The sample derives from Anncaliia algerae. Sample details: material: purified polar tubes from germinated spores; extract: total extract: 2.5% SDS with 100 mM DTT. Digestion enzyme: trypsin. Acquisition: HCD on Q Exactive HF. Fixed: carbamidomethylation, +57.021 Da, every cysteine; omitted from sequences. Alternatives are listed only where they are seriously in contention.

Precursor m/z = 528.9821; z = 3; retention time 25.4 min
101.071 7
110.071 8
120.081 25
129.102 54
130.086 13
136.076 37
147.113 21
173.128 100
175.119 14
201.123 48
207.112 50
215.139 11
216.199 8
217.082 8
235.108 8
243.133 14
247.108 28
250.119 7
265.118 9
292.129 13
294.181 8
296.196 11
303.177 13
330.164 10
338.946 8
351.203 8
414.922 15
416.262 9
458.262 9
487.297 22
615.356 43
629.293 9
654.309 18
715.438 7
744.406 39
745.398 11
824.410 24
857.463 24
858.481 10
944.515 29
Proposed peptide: KSEIIADLNNVIKK, 0.60
Neutral mass: 1583.924 Da
Assigned peaks: 147.113 -> y(1)+; 715.438 -> y(6)+; 458.262 -> b(4)+; 129.102 -> y(1)-H2O+; 130.086 -> y(1)-NH3+